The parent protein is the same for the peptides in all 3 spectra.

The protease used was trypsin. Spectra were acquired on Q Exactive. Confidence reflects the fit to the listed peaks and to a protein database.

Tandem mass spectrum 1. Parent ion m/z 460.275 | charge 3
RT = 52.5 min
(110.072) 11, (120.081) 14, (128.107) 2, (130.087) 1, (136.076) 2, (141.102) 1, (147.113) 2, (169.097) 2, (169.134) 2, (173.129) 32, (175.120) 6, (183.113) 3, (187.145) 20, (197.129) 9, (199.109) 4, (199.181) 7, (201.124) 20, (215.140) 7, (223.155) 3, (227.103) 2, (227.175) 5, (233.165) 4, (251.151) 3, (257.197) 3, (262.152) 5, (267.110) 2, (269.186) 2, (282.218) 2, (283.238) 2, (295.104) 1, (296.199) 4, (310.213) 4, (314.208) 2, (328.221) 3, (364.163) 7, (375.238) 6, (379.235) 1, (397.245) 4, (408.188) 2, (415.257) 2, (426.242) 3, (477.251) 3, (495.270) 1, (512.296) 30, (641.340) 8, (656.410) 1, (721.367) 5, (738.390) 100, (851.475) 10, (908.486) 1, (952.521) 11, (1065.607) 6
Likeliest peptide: ISILTLPEHISR (0.99)
Peak labels:
(110.072) 11 <H immonium>, (120.081) 14 <unassigned>, (128.107) 2 <unassigned>, (130.087) 1 <unassigned>, (136.076) 2 <unassigned>, (141.102) 1 <unassigned>, (147.113) 2 <unassigned>, (169.097) 2 <unassigned>, (169.134) 2 <unassigned>, (173.129) 32 <a2>, (175.120) 6 <y1>, (183.113) 3 <b2-H2O>, (187.145) 20 <LT-CO internal>, (197.129) 9 <LT-H2O internal>, (199.109) 4 <PE-CO internal>, (199.181) 7 <IL-CO internal>, (201.124) 20 <b2>, (215.140) 7 <LT internal>, (223.155) 3 <HI-CO internal>, (227.103) 2 <PE internal>, (227.175) 5 <IL internal>, (233.165) 4 <unassigned>, (251.151) 3 <HI internal>, (257.197) 3 <unassigned>, (262.152) 5 <y2>, (267.110) 2 <EH internal>, (269.186) 2 <unassigned>, (282.218) 2 <unassigned>, (283.238) 2 <unassigned>, (295.104) 1 <unassigned>, (296.199) 4 <b3-H2O>, (310.213) 4 <ILT-H2O internal>, (314.208) 2 <b3>, (328.221) 3 <ILT internal>, (364.163) 7 <PEH internal>, (375.238) 6 <y3>, (379.235) 1 <unassigned>, (397.245) 4 <unassigned>, (408.188) 2 <unassigned>, (415.257) 2 <SILT internal>, (426.242) 3 <y7^2>, (477.251) 3 <unassigned>, (495.270) 1 <y4-NH3>, (512.296) 30 <y4>, (641.340) 8 <y5>, (656.410) 1 <unassigned>, (721.367) 5 <y6-NH3>, (738.390) 100 <y6>, (851.475) 10 <y7>, (908.486) 1 <unassigned>, (952.521) 11 <y8>, (1065.607) 6 <y9>

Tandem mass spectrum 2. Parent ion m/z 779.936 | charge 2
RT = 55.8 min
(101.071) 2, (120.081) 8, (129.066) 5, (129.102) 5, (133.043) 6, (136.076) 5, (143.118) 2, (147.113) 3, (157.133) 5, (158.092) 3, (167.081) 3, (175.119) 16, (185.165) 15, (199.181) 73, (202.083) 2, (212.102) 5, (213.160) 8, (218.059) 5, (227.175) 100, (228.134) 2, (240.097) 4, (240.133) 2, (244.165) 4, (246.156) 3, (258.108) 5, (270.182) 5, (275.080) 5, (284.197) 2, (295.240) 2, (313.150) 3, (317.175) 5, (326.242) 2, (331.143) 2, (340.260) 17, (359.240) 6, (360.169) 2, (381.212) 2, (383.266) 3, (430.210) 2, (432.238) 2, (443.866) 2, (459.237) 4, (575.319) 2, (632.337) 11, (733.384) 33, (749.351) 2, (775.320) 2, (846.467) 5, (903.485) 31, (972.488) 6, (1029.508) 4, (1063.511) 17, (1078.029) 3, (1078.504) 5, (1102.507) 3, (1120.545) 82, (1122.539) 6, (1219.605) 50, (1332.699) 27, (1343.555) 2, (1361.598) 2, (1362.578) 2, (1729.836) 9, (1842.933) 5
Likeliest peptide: IIIVGC[Carbamidomethyl]GITGSELAR (0.99)
Peak labels:
(101.071) 2 <unassigned>, (120.081) 8 <unassigned>, (129.066) 5 <unassigned>, (129.102) 5 <unassigned>, (133.043) 6 <C(cam) immonium>, (136.076) 5 <unassigned>, (143.118) 2 <unassigned>, (147.113) 3 <unassigned>, (157.133) 5 <unassigned>, (158.092) 3 <y1-NH3>, (167.081) 3 <unassigned>, (175.119) 16 <y1>, (185.165) 15 <IV-CO internal>, (199.181) 73 <a2>, (202.083) 2 <unassigned>, (212.102) 5 <unassigned>, (213.160) 8 <IV internal>, (218.059) 5 <GC[Carbamidomethyl] internal>, (227.175) 100 <b2>, (228.134) 2 <unassigned>, (240.097) 4 <unassigned>, (240.133) 2 <unassigned>, (244.165) 4 <unassigned>, (246.156) 3 <y2>, (258.108) 5 <unassigned>, (270.182) 5 <IVG internal>, (275.080) 5 <GC[Carbamidomethyl]G internal>, (284.197) 2 <unassigned>, (295.240) 2 <unassigned>, (313.150) 3 <unassigned>, (317.175) 5 <unassigned>, (326.242) 2 <IIV internal>, (331.143) 2 <C[Carbamidomethyl]GI internal>, (340.260) 17 <b3>, (359.240) 6 <y3>, (360.169) 2 <unassigned>, (381.212) 2 <unassigned>, (383.266) 3 <IIVG internal>, (430.210) 2 <IVGC[Carbamidomethyl] internal>, (432.238) 2 <unassigned>, (443.866) 2 <unassigned>, (459.237) 4 <unassigned>, (575.319) 2 <y5>, (632.337) 11 <y6>, (733.384) 33 <y7>, (749.351) 2 <unassigned>, (775.320) 2 <unassigned>, (846.467) 5 <y8>, (903.485) 31 <y9>, (972.488) 6 <unassigned>, (1029.508) 4 <unassigned>, (1063.511) 17 <y10>, (1078.029) 3 <unassigned>, (1078.504) 5 <unassigned>, (1102.507) 3 <unassigned>, (1120.545) 82 <y11>, (1122.539) 6 <unassigned>, (1219.605) 50 <y12>, (1332.699) 27 <y13>, (1343.555) 2 <unassigned>, (1361.598) 2 <unassigned>, (1362.578) 2 <unassigned>, (1729.836) 9 <unassigned>, (1842.933) 5 <unassigned>

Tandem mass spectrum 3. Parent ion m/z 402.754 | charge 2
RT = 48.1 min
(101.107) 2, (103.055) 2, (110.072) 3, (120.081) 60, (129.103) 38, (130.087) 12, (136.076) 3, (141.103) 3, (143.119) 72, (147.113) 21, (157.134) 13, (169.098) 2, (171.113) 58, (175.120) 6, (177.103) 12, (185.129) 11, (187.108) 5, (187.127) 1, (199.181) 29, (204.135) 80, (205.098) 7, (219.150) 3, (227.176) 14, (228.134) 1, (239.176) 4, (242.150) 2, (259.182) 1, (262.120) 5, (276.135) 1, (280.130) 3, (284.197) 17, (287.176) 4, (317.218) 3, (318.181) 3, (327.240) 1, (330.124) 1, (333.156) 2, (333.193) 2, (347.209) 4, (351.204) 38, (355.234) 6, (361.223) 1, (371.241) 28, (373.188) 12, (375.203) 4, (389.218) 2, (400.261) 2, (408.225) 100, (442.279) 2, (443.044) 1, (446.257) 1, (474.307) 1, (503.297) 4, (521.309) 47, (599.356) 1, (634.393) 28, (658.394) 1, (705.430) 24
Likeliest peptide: VALIGFGK (0.99)
Peak labels:
(101.107) 2 <K immonium>, (103.055) 2 <unassigned>, (110.072) 3 <unassigned>, (120.081) 60 <F immonium>, (129.103) 38 <y1-H2O>, (130.087) 12 <y1-NH3>, (136.076) 3 <unassigned>, (141.103) 3 <unassigned>, (143.119) 72 <a2>, (147.113) 21 <y1>, (157.134) 13 <AL-CO internal>, (169.098) 2 <unassigned>, (171.113) 58 <b2>, (175.120) 6 <unassigned>, (177.103) 12 <GF-CO internal>, (185.129) 11 <AL internal>, (187.108) 5 <y2-NH3>, (187.127) 1 <unassigned>, (199.181) 29 <LI-CO internal>, (204.135) 80 <y2>, (205.098) 7 <GF internal>, (219.150) 3 <unassigned>, (227.176) 14 <LI internal>, (228.134) 1 <unassigned>, (239.176) 4 <unassigned>, (242.150) 2 <unassigned>, (259.182) 1 <unassigned>, (262.120) 5 <GFG internal>, (276.135) 1 <unassigned>, (280.130) 3 <unassigned>, (284.197) 17 <b3>, (287.176) 4 <unassigned>, (317.218) 3 <unassigned>, (318.181) 3 <IGF internal>, (327.240) 1 <unassigned>, (330.124) 1 <unassigned>, (333.156) 2 <unassigned>, (333.193) 2 <y3-H2O>, (347.209) 4 <unassigned>, (351.204) 38 <y3>, (355.234) 6 <ALIG internal>, (361.223) 1 <unassigned>, (371.241) 28 <unassigned>, (373.188) 12 <unassigned>, (375.203) 4 <IGFG internal>, (389.218) 2 <unassigned>, (400.261) 2 <unassigned>, (408.225) 100 <y4>, (442.279) 2 <unassigned>, (443.044) 1 <unassigned>, (446.257) 1 <unassigned>, (474.307) 1 <unassigned>, (503.297) 4 <unassigned>, (521.309) 47 <y5>, (599.356) 1 <unassigned>, (634.393) 28 <y6>, (658.394) 1 <b7>, (705.430) 24 <y7>

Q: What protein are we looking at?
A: Trk system potassium uptake protein TrkA (trkA, A0A0B7GYY9, Treponema phagedenis).

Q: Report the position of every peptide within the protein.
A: IIIVGCGITGSELAR (3-17), ISILTLPEHISR (207-218), VALIGFGK (233-240).

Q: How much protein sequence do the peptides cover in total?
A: The covered part amounts to 35 of 466 residues (8%).